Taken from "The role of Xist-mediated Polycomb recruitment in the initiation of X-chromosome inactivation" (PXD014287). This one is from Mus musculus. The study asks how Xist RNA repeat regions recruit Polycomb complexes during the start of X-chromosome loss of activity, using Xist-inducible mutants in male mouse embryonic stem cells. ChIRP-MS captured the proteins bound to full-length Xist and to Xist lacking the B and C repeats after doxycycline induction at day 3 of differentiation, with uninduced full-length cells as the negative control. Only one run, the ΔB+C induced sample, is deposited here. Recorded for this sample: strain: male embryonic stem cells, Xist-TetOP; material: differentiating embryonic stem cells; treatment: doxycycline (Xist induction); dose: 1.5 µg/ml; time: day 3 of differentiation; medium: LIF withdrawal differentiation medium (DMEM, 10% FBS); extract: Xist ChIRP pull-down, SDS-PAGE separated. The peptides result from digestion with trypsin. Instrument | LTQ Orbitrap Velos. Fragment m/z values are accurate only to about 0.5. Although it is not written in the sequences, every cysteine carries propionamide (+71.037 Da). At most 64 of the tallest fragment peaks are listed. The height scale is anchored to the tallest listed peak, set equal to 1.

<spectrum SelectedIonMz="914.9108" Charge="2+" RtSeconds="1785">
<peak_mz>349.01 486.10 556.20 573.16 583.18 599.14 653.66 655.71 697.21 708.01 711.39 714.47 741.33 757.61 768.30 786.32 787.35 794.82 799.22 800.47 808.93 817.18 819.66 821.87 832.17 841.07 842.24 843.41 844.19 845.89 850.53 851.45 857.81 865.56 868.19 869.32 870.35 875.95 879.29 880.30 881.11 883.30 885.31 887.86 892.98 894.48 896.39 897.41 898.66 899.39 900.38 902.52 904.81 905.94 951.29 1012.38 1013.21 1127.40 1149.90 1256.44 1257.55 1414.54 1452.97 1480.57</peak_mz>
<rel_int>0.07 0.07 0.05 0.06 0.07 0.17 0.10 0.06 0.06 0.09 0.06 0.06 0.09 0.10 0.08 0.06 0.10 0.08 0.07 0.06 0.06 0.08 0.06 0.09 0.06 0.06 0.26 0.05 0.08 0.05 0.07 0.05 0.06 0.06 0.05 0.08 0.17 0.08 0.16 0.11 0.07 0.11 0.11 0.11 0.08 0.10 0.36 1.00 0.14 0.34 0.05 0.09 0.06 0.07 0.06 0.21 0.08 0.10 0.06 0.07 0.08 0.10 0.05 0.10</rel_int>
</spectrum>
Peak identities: 349.01 y2; 486.10 y3; 599.14 y4; 842.24 y7; 899.39 y8; 1012.38 y9; 1127.40 y10; 1256.44 y11; 1414.54 y13; 708.01 y13^2; 821.87 y15^2; 573.16 b6; 817.18 b8; 1480.57 b15; 697.21 y5-NH3; 768.30 y6-NH3; 799.22 b8-H2O; 905.94 p-H2O^2; 843.41 y7 isotope; 900.38 y8 isotope; 1013.21 y9 isotope
Plausible peptides: {"GEEVSAEDLGGADLHCR": "near certain, 99%"}
Theoretical neutral mass: 1827.8057 Da; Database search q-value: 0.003; Protein match: Methylcrotonoyl-CoA carboxylase beta chain, mitochondrial (Mccc2, Q3ULD5); Species: Mus musculus; Cleavage: one end was not made by the enzyme